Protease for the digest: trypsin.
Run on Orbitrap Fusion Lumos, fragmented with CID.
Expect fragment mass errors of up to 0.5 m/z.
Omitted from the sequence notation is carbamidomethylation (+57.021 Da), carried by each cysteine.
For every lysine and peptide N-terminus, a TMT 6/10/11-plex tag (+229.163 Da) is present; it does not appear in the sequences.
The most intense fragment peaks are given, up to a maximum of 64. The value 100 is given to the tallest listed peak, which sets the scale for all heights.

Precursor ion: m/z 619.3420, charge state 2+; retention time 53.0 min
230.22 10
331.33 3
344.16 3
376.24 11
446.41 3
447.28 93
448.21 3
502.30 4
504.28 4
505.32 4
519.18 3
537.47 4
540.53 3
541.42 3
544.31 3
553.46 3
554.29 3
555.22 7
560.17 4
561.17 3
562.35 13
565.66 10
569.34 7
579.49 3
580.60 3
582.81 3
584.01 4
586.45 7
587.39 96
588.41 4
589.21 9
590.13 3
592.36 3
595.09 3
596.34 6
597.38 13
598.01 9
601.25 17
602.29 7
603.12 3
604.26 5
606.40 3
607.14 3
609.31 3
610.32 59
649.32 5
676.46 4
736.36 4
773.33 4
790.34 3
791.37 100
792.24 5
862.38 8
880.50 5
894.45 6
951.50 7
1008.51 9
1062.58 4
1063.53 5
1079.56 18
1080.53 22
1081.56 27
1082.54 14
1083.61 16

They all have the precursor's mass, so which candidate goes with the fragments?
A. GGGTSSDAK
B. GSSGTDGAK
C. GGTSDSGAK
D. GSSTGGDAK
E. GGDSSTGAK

Choice A (GGGTSSDAK). Compare the matched b and y ions: 13 for A, 6 for B, 8 for C, 7 for D and 8 for E.

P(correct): 99%
Marked peaks:
344.16: b2
376.24: y1
447.28: y2
448.21: y2 13C
502.30: b4
544.31: y3-H2O
562.35: y3
589.21: b5
590.13: b5 13C
610.32: prec-H2O²⁺
649.32: y4
676.46: b6
736.36: y5
773.33: b7-H2O
791.37: b7
792.24: b7 13C
862.38: b8
894.45: y7
951.50: y8